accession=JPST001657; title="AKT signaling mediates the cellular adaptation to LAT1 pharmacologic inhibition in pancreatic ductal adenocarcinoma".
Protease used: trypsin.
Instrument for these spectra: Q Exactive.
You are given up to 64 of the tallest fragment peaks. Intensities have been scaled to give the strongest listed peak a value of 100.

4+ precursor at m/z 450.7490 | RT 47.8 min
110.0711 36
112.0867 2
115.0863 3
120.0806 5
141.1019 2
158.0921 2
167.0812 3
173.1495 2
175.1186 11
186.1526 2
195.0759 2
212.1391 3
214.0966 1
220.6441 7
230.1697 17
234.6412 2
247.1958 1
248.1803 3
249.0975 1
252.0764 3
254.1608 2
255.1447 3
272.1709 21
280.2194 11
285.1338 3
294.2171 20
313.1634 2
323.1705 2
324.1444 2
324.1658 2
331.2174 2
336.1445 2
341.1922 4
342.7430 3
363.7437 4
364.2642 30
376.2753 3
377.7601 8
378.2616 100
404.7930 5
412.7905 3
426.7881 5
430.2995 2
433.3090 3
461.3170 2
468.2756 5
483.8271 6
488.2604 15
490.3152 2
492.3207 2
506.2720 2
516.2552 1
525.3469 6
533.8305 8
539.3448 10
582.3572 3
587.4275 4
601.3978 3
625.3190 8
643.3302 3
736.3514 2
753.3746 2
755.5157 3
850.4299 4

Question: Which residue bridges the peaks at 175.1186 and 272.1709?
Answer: Between the peaks lies a gap of 97.0523, matching proline (P), for which the residue mass is 97.0528.

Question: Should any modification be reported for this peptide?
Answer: Yes, the peptide has a TMT 6/10/11-plex tag on the N-terminus, a TMT 6/10/11-plex tag on K1 and phosphorylation on S9.

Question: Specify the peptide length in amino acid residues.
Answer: It has 11 residues.

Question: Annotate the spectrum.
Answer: 110.0711 is imm(H); 112.0867 is imm(R-NH3); 120.0806 is imm(F); 158.0921 is y1-NH3; 175.1186 is y1; 230.1697 is whole tag; 254.1608 is y2-H2O; 255.1447 is y2-NH3; 272.1709 is y2; 285.1338 is internal HF; 294.2171 is b1^2; 313.1634 is y5-H3PO4^2; 323.1705 is internal PPQ; 341.1922 is y3-H3PO4; 342.7430 is b2^2; 378.2616 is b3^2; 426.7881 is b4^2; 488.2604 is y4-H3PO4; 539.3448 is b6^2; 587.4275 is b1; 625.3190 is y5-H3PO4; 753.3746 is y6-H3PO4; 755.5157 is b3; 850.4299 is y7-H3PO4

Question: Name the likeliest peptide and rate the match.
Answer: (tmt)-K(tmt)PAPPQHFS(ph)PR
Match probability: 99%